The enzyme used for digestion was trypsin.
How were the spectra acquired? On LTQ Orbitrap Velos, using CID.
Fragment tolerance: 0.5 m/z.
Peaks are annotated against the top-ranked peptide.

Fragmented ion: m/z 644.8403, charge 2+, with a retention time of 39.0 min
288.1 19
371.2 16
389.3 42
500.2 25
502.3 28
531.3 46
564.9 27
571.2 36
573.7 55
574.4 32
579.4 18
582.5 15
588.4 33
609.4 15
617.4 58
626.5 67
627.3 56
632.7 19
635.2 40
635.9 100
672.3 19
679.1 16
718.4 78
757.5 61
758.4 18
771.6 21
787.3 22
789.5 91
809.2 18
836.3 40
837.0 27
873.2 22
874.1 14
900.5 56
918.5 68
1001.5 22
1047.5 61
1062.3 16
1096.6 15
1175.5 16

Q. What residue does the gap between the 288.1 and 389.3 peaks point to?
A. Here the gap is 101.2, a match for threonine (T) with its residue mass of 101.0.

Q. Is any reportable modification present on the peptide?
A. Negative.

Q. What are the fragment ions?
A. {"288.1": "y2", "389.3": "y3", "502.3": "y4", "617.4": "y5", "718.4": "y6", "789.5": "y7", "918.5": "y8", "1047.5": "y9", "573.7": "y10^2", "609.4": "y11^2", "371.2": "b4", "500.2": "b5", "571.2": "b6", "672.3": "b7", "787.3": "b8", "900.5": "b9", "1001.5": "b10", "564.9": "y10-H2O^2", "1096.6": "b11-H2O", "635.9": "prec-H2O^2"}

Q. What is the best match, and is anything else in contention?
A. AAVEEATDLTIR
Match probability: 99%

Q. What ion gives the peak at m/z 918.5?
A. m/z 918.5 corresponds to y8, i.e. the last 8 residues (EATDLTIR), charge 1+.

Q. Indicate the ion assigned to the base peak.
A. m/z 635.9 is assigned as prec-H2O^2, that is, the whole peptide after loss of water.

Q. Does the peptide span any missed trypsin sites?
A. Zero.

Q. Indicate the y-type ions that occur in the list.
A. y2, y3, y4, y5, y6, y7, y8, y9, y10 and y11.